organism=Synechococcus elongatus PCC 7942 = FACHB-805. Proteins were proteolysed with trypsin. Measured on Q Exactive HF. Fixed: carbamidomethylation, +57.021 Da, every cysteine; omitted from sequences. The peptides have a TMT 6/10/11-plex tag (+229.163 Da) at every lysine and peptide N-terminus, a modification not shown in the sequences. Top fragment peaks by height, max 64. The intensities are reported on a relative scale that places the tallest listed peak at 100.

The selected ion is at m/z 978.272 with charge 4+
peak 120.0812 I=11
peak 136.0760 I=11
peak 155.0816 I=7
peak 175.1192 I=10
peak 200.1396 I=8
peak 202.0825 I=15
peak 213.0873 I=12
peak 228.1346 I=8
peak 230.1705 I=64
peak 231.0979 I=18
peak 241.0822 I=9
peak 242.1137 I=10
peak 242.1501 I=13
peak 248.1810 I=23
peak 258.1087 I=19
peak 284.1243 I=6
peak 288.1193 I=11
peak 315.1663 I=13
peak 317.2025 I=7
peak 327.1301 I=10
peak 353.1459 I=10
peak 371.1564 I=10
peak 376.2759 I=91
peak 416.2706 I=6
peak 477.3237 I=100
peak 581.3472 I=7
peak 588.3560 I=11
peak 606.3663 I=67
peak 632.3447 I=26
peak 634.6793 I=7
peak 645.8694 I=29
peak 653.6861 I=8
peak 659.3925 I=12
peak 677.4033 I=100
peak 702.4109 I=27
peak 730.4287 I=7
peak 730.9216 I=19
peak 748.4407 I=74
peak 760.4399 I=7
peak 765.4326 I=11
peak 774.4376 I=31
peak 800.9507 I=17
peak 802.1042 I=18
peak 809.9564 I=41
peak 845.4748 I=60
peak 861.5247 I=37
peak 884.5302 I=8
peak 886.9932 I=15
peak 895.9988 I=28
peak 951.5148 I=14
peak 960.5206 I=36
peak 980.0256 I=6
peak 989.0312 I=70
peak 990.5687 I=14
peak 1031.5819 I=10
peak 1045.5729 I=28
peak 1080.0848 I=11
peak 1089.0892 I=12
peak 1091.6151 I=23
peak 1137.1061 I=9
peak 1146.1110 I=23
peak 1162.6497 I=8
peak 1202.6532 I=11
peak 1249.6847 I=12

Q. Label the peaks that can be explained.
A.
200.1396 int NL-CO
202.0825 int SN
213.0873 int TE-H2O
228.1346 int NL
230.1705 cleaved tag
231.0979 int TE
242.1501 int LQ
258.1087 int QE
288.1193 int TEG
315.1663 int LSN
317.2025 b1
376.2759 y1
416.2706 b2
477.3237 y2
581.3472 b7++
588.3560 y3-H2O
606.3663 y3
632.3447 b4
645.8694 b8++
659.3925 y4-H2O
677.4033 y4
702.4109 b9++
730.4287 y5-H2O
730.9216 b10++
748.4407 y5
765.4326 b11-H2O++
774.4376 b11++
800.9507 b12-H2O++
809.9564 b12++
845.4748 b13++
861.5247 y6
886.9932 b14-H2O++
895.9988 b14++
951.5148 b15-H2O++
960.5206 b15++
980.0256 b16-H2O++
989.0312 b16++
990.5687 y7
1045.5729 b17++
1080.0848 b18-H2O++
1089.0892 b18++
1091.6151 y8
1137.1061 b19-H2O++
1146.1110 b19++
1162.6497 y9
1202.6532 b20++
1249.6847 y10

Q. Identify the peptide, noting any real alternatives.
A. SVTDKATELGSAATEGLSNLQESATELAAETK (0.99)

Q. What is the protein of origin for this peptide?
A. Uncharacterized protein (Synpcc7942_1397, Q31NE2), residues 53 to 84 (shared; other genes: 1).

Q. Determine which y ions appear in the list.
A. y1, y2, y3, y4, y5, y6, y7, y8, y9 and y10.

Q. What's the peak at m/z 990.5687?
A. That's y7 at m/z 990.5687, in other words the last 7 residues (ELAAETK), charge 1+.